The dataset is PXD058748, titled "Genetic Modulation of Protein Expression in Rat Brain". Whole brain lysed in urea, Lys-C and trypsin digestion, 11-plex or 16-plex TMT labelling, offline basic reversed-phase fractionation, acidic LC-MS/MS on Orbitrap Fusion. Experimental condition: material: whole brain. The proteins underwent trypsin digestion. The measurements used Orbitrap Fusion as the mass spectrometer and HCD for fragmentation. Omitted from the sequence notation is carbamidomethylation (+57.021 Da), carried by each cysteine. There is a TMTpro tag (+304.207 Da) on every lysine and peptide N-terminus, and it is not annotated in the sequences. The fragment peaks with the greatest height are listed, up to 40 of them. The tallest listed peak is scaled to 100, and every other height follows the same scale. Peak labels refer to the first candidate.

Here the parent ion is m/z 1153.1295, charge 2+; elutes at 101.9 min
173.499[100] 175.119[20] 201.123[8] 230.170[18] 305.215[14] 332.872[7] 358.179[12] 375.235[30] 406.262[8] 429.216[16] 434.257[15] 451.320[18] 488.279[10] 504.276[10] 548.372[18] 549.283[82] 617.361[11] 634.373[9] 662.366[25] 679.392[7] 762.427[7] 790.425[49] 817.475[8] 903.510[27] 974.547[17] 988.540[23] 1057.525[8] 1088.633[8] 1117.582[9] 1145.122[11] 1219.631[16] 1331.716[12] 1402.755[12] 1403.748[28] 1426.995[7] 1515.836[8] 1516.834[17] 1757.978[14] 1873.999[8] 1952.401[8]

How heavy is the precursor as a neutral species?
2304.244 Da, found by subtracting 1.00728 from the m/z and multiplying the difference by 2.

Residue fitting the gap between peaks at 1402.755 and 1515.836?
The gap amounts to 113.081; the matching residue is leucine or isoleucine (L/I) at residue mass 113.084.

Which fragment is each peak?
175.119,y(1) +R
375.235,y(3) +SL
504.276,y(4) +E
617.361,y(5) +L
817.475,y(7) +SI
988.540,y(9) +GN
1117.582,y(10) +E
1331.716,y(12) +LT
1402.755,y(13) +A
1515.836,y(14) +L
434.257,b(1) +E
549.283,b(2) +D
662.366,b(3) +L
790.425,b(4) +Q
903.510,b(5) +L
974.547,b(6) +A
406.262,a(1)
634.373,a(3)
762.427,a(4)
201.123,internal SI
305.215,intact tag

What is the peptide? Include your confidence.
EDLQLALTEGNSILESLR
Estimated probability: 0.99